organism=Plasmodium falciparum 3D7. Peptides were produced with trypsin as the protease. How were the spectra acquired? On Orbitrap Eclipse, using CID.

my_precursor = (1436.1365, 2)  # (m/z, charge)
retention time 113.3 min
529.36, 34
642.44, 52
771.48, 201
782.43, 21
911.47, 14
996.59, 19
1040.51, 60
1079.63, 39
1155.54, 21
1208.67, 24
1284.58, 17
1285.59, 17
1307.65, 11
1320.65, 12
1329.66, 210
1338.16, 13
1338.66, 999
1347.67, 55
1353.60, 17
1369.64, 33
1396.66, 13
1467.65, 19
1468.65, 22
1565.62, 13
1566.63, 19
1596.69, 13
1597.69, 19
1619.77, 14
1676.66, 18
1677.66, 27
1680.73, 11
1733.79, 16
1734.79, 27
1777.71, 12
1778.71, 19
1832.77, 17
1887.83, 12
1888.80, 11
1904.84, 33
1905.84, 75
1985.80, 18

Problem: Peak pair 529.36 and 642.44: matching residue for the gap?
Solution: The distance between the peaks is 113.08, which fits the residue mass of leucine or isoleucine (L/I), 113.08.

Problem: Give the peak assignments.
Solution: y4 782.43, y5 +E 911.47, y6 +E 1040.51, y7 +D 1155.54, y8 +E 1284.58, y10 +NS(ph) 1565.62, b3 +(tmt)-VTV 529.36, b4 +L 642.44, b5 +E 771.48, b7 +PQ 996.59, y9-H3PO4 1353.60, y10-H3PO4 1467.65, y11-H3PO4 1596.69, y11-H2O 1676.66, y12-H3PO4 1777.71, b8-H3PO4 1079.63, b9-H3PO4 1208.67, b13-H3PO4 1733.79, y8 iso1 1285.59, y10-H3PO4 iso1 1468.65, y10 iso1 1566.63, y11-H3PO4 iso1 1597.69, y11-H2O iso1 1677.66, b13-H3PO4 iso1 1734.79, y12-H3PO4 iso1 1778.71

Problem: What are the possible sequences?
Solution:
- (tmt)-VTVLEPQT(ph)ENS(ph)EDEENYEK(tmt), confident

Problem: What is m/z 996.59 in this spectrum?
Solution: Peak at m/z 996.59, assigned b7: the first 7 residues (VTVLEPQ), charge 1+.

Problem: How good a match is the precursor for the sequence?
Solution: Expected m/z 1436.1350; deviation +1.1 ppm.

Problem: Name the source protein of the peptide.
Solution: EMP1 trafficking protein-7 (PTP7, O97336), residues 142 to 160.